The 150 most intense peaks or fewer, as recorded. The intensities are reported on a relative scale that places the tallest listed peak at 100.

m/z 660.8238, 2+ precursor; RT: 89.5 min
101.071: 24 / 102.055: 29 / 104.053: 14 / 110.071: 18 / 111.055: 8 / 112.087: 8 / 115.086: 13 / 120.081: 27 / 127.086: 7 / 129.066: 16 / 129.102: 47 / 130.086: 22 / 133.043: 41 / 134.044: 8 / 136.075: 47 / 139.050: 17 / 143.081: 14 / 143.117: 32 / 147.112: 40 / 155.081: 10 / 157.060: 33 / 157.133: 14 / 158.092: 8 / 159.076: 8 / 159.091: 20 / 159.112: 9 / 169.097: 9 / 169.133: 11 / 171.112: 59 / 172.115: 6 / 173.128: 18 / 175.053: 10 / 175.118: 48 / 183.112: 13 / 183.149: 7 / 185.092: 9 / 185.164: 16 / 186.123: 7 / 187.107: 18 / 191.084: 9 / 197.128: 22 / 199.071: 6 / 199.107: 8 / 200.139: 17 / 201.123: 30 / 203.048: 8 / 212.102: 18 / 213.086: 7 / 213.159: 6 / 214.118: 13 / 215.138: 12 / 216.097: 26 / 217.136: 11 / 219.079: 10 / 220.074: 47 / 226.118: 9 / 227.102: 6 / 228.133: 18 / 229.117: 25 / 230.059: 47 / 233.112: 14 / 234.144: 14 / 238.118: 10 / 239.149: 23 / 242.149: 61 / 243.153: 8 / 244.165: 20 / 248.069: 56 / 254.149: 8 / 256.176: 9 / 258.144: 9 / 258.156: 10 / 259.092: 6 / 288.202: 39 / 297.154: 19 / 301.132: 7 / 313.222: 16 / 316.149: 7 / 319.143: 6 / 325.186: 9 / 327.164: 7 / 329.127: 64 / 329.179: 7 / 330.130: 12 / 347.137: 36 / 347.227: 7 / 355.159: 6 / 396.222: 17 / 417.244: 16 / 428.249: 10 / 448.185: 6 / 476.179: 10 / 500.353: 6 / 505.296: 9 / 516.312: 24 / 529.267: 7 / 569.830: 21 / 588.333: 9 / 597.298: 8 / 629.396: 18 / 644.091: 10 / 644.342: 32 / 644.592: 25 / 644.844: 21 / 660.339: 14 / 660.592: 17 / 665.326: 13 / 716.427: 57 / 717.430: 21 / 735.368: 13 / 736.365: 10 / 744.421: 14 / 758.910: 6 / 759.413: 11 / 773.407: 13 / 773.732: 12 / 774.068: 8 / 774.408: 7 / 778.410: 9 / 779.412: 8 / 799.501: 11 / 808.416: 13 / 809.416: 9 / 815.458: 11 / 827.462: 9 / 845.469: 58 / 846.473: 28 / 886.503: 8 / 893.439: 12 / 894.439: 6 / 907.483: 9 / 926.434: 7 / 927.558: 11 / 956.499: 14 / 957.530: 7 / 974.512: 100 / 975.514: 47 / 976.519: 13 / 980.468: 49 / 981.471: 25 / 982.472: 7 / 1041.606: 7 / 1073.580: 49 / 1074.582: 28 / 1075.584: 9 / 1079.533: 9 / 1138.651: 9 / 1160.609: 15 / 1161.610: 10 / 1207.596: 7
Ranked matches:
  C[+57.0215]SVEESLVELR, 99%
Modifications: carbamidomethylation on C1; Elemental formula: C54H93N15O21S; Theoretical neutral mass: 1319.6391 Da; Precursor mass error: -4.6 ppm; Intensity explained: 37%; Cleavages seen: 10 of 10; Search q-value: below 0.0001; Species: Sparus aurata; Order taken from the database: none
Explained peaks:
| m/z | ion |
|---|---|
| 974.512 | y8 |
| 329.127 | b3-H2O |
| 845.469 | y7 |
| 716.427 | y6 |
| 248.069 | b2 |
| 1073.580 | y9 |
| 175.118 | y1 |
| 220.074 | a2 |
| 975.514 | y8+i |
| 230.059 | b2-H2O |
| 133.043 | a1 |
| 288.202 | y2 |
| 347.137 | b3 |
| 102.055 | Imm-E |
| 846.473 | y7+i |
| 1074.582 | y9+i |
| 516.312 | y4 |
| 717.430 | y6+i |
| 629.396 | y5 |
| 417.244 | y3 |
| 1160.609 | y10 |
| 956.499 | y8-H2O |
| 976.519 | y8+2i |
| 330.130 | b3-H2O+i |
| 476.179 | b4 |
| 1161.610 | y10+i |
| 827.462 | y7-H2O |
| 1075.584 | y9+2i |
| 158.092 | y1-NH3 |
| 134.044 | a1+i |
| 112.087 | Imm-R-NH3 |
| 316.149 | int(SVE) |
| 319.143 | a3 |
| 448.185 | a4 |

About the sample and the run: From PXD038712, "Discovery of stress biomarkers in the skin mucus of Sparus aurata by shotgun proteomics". Derived from Sparus aurata. Experimental condition: material: skin mucus; treatment: hypoxia. The proteins underwent trypsin digestion. The experiment used Q Exactive as its mass spectrometer.